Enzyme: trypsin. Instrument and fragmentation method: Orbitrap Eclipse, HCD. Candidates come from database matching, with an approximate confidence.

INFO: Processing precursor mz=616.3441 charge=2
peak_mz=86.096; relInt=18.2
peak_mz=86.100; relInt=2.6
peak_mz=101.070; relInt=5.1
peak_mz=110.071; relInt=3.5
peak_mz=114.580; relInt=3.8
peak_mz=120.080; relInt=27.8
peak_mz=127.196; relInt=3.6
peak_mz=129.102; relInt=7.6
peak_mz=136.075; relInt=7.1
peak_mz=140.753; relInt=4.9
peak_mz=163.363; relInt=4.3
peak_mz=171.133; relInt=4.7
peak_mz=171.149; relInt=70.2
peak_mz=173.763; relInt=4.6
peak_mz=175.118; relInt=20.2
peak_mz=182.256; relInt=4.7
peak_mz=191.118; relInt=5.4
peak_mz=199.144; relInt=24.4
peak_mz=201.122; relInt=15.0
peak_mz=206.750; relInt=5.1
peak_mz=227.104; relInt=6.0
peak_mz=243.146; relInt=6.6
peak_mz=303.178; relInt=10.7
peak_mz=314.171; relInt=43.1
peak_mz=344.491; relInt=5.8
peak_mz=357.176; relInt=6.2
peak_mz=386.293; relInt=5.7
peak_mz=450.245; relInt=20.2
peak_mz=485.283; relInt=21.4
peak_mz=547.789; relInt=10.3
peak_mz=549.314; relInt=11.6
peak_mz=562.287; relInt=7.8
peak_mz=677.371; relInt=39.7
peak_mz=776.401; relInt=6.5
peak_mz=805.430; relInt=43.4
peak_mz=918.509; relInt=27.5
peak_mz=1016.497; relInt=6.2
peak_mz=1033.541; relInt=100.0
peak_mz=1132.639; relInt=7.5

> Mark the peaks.
175.118: y1 +R
303.178: y2 +Q
450.245: y3 +F
549.314: y4 +V
677.371: y5 +Q
805.430: y6 +Q
918.509: y7 +L
1033.541: y8 +D
199.144: b2 +VV
314.171: b3 +D
171.149: a2
357.176: internal DLQ
86.096: imm. L/I
101.070: imm. Q
120.080: imm. F

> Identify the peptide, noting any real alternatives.
VVDLQQVFQR
Match confidence: 0.99

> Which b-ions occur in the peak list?
b2 and b3.

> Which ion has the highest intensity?
The peak at m/z 1033.541 comes from y8, that is, the last 8 residues (DLQQVFQR), charge 1+.

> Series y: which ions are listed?
y1, y2, y3, y4, y5, y6, y7 and y8.